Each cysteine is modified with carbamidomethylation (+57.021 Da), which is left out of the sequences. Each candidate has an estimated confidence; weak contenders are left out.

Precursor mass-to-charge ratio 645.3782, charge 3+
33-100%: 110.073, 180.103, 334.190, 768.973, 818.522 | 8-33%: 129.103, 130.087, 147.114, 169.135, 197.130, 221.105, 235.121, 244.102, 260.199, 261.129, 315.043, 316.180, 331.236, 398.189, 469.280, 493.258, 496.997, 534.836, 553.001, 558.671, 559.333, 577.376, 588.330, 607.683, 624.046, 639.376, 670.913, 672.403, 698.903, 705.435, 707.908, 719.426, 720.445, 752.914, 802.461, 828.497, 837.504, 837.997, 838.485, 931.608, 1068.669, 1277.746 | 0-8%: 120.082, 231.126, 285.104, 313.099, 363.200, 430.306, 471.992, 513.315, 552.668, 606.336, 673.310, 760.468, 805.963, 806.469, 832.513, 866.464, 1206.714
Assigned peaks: 768.973 [y14²⁺], 110.073 [H immonium], 334.190 [b3-CH4SO], 818.522 [y7], 147.114 [y1], 558.671 [y15³⁺], 398.189 [b3], 129.103 [y1-H2O], 828.497 [y15-H2O²⁺], 837.504 [y15²⁺], 931.608 [y8], 261.129 [b2], 534.836 [y9²⁺], 624.046 [parent-CH4SO³⁺], 331.236 [y3], 639.376 [parent-H2O³⁺], 260.199 [y2], 130.087 [y1-NH3], 197.130 [b2-CH4SO], 235.121 [int. HP], 670.913 [y12²⁺], 1068.669 [y9], 705.435 [y6], 469.280 [int. PVSGK], 607.683 [y16³⁺], 802.461 [b8-CH4SO], 720.445 [y13²⁺], 577.376 [y5], 752.914 [b13²⁺], 493.258 [b9-H2O²⁺], 285.104 [int. M(ox)H], 430.306 [y4], 120.082 [F immonium], 866.464 [b8]
Match: IM(ox)HPVSGKHILQFVAIK (very strong, 99%)
Monoisotopic mass: 1933.0972 Da
Precursor error: +8.1 ppm
From protein: ADP-ribose pyrophosphatase, mitochondrial (NUDT9, Q9BW91)
Protein's organism: Homo sapiens
Measured neutral mass: 1933.113 Da

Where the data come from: Sampled organism(s): Homo sapiens. The peptides result from digestion with trypsin. The fragments were produced by HCD.